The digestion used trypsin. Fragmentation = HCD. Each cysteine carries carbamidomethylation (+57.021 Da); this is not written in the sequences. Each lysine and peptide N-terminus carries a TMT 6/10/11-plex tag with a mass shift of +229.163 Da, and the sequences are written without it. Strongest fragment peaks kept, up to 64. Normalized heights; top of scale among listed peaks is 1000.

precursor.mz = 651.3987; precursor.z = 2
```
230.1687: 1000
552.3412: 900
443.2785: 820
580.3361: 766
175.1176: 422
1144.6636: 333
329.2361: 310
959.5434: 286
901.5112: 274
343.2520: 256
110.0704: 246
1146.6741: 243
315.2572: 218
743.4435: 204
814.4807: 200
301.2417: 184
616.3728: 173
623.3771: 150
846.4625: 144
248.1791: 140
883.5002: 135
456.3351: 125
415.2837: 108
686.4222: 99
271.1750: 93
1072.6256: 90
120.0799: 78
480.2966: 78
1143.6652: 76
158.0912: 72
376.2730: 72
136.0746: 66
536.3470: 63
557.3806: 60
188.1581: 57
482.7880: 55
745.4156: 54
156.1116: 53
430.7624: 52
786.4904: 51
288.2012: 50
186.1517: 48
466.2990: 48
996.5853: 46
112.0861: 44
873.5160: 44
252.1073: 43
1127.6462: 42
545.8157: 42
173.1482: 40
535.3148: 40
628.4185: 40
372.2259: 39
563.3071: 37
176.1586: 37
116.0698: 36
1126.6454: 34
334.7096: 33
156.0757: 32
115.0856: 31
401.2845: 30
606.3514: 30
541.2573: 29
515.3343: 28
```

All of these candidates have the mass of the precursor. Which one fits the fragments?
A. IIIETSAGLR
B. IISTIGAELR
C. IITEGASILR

Option C. Matched b and y ions: 6 for A, 6 for B and 14 for C.

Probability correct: 0.99
Peak assignments: imm. R-NH3 (112.0861), y1-NH3+ (158.0912), y1+ (175.1176), whole tag (230.1687), y2-NH3+ (271.1750), y2+ (288.2012), a1+ (315.2572), b1+ (343.2520), y3+ (401.2845), b2+ (456.3351), b3+ (557.3806), y6+ (616.3728), b4+ (686.4222), b5+ (743.4435), y7+ (745.4156), a6+ (786.4904), b6+ (814.4807), y8+ (846.4625), a7+ (873.5160), b7-H2O+ (883.5002), b7+ (901.5112), y9+ (959.5434), b8-H2O+ (996.5853)